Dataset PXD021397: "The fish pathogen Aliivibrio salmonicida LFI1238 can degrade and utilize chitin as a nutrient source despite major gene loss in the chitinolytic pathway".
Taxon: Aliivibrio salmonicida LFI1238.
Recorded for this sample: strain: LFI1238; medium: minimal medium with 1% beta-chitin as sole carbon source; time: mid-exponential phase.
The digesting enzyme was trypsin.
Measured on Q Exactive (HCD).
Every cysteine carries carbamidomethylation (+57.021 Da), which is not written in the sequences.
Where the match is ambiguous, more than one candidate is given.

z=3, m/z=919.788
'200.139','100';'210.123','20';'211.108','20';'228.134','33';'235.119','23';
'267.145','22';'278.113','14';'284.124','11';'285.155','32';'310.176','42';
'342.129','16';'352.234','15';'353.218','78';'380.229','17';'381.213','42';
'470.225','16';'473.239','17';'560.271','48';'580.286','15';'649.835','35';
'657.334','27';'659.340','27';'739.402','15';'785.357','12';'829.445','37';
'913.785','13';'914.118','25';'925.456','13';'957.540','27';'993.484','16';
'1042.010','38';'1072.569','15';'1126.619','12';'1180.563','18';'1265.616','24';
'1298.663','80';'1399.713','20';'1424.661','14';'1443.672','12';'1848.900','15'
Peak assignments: {"y2": 310.176, "y3": 473.239, "y4": 560.271, "y5": 659.340, "y7": 829.445, "y8": 957.540, "y9": 1072.569, "y11": 1298.663, "y11^2+": 649.835, "y12": 1399.713, "y16": 1848.900, "y18^2+": 1042.010, "y20^2+": 1180.563, "y22^2+": 1265.616, "b2": 228.134, "b3": 285.155, "b2-H2O": 210.123, "b2-NH3": 211.108, "b3-H2O": 267.145, "b4-H2O": 380.229, "b4-NH3": 381.213, "b6-H2O": 657.334, "a2": 200.139, "precursor-H2O^3+": 913.785, "precursor-NH3^3+": 914.118, "int(PH)": 235.119, "int(YN)": 278.113, "int(PED)": 342.129, "int(PEDK)": 470.225}
Proposed sequence: QVGIYNPHGQTYTPEDKGIVSYYK
Confidence: 0.99
Modifications: none
Elemental formula: C126H185N31O39
Theoretical neutral mass: 2756.3446 Da
Intensity explained: 80%
Bonds covered: 14 of 23
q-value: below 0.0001
Source protein: Pyruvate dehydrogenase E1 component (aceE, B6ELF6)